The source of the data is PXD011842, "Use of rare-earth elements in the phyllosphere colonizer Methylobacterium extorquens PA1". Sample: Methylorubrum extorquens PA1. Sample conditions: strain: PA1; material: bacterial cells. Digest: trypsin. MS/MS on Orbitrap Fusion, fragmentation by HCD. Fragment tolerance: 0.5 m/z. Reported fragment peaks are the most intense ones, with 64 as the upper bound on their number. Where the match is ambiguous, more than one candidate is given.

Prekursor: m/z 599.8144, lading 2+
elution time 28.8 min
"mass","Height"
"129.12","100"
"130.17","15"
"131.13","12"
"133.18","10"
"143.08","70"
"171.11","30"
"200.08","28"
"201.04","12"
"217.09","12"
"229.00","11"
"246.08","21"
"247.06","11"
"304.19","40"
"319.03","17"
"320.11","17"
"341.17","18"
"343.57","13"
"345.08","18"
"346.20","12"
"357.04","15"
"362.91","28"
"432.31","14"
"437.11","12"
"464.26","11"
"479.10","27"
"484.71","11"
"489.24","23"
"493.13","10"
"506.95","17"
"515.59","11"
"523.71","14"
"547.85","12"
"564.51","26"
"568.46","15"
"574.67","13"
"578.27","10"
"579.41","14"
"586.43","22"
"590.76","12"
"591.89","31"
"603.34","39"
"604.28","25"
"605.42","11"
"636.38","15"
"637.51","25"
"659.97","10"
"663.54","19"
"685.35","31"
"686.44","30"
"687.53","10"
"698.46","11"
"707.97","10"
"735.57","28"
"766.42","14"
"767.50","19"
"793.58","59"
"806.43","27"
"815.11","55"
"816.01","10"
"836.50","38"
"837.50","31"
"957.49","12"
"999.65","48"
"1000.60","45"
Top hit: AKYTVFGEGAR (confidence 0.99)
Mass error: +0.0 ppm | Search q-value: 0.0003 | Measured neutral mass: 1197.614 Da | Stretches of unproven order: E8-G9, A10-R11
Peak identities: 246.08 -> y2, 432.31 -> y4, 489.24 -> y5, 636.38 -> y6, 735.57 -> y7, 836.50 -> y8, 999.65 -> y9, 564.51 -> y10++, 200.08 -> b2, 464.26 -> b4, 767.50 -> b7, 345.08 -> b3-H2O, 590.76 -> precursor-H2O++